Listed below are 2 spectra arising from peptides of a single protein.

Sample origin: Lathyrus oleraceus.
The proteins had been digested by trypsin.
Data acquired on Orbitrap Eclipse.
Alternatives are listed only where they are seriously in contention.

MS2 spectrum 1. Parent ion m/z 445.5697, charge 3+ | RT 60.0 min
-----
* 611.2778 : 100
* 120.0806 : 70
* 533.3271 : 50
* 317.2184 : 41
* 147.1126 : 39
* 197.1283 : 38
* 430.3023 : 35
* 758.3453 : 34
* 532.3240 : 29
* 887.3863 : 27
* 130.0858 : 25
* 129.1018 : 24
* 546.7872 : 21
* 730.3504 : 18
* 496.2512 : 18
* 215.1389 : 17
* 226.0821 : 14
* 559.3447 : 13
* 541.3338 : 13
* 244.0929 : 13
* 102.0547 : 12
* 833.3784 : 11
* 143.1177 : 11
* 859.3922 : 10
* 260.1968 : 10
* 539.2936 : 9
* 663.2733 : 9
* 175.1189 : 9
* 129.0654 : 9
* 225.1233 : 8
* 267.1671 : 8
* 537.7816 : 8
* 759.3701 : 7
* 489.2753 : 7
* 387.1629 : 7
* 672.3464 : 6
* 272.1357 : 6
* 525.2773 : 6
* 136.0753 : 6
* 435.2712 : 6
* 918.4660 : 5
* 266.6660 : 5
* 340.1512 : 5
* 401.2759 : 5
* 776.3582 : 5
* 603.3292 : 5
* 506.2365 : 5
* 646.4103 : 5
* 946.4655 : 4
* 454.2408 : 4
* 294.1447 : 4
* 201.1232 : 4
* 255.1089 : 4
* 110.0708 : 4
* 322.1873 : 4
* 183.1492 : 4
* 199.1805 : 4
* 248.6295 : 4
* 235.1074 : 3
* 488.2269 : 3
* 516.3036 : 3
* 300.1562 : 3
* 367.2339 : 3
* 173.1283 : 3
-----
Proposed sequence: EIDRDFEIGIK
Confidence: 99%
Assignments: 147.1126 = y1 | 260.1968 = y2 | 317.2184 = y3 | 430.3023 = y4 | 559.3447 = y5 | 489.2753 = y8²⁺ | 546.7872 = y9²⁺ | 603.3292 = y10²⁺ | 776.3582 = b6 | 129.1018 = y1-H2O | 130.0858 = y1-NH3 | 541.3338 = y5-H2O | 537.7816 = y9-H2O²⁺ | 225.1233 = b2-H2O | 340.1512 = b3-H2O | 496.2512 = b4-H2O | 248.6295 = b4-H2O²⁺ | 611.2778 = b5-H2O | 758.3453 = b6-H2O | 887.3863 = b7-H2O | 102.0547 = a1 | 215.1389 = a2 | 272.1357 = internal DR | 300.1562 = internal EIG | 387.1629 = internal DRD | 120.0806 = immonium F

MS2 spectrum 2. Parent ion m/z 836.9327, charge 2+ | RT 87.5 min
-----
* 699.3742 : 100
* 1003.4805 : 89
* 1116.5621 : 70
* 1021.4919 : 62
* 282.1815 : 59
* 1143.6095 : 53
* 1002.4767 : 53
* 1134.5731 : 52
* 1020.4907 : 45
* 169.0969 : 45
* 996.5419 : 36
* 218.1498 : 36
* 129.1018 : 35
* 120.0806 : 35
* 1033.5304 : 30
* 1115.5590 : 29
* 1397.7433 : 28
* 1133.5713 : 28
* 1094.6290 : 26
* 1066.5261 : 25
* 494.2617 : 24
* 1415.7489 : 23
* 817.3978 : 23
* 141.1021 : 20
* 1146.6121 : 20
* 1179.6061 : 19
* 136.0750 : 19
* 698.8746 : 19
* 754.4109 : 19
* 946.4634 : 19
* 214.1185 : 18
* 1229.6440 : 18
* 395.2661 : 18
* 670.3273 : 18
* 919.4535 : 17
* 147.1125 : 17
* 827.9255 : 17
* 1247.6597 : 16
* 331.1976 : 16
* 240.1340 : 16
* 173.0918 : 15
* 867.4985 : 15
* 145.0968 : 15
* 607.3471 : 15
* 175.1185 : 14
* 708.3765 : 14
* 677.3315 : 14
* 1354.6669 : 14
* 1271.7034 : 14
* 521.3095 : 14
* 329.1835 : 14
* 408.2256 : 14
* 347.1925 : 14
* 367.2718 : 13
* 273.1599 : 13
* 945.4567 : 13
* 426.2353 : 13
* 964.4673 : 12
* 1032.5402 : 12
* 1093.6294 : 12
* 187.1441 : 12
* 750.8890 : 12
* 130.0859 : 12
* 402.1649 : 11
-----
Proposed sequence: TANDKFELFLFEAK
Confidence: 99%
Assignments: 147.1125 = y1 | 218.1498 = y2 | 347.1925 = y3 | 494.2617 = y4 | 607.3471 = y5 | 754.4109 = y6 | 867.4985 = y7 | 996.5419 = y8 | 1143.6095 = y9 | 1271.7034 = y10 | 750.8890 = y12²⁺ | 173.0918 = b2 | 402.1649 = b4 | 677.3315 = b6 | 919.4535 = b8 | 1066.5261 = b9 | 1179.6061 = b10 | 129.1018 = y1-H2O | 130.0859 = y1-NH3 | 329.1835 = y3-H2O | 145.0968 = a2 | 827.9255 = prec-H2O²⁺ | 408.2256 = internal FLF | 521.3095 = internal LFLF | 120.0806 = immonium F

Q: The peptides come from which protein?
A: Uncharacterized protein (KIW84_074711, A0A9D4VRY9, Pisum sativum).

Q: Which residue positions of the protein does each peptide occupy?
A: TANDKFELFLFEAK (90-103), EIDRDFEIGIK (132-142).

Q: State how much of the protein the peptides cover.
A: Coverage: 25 of 277 residues, 9%.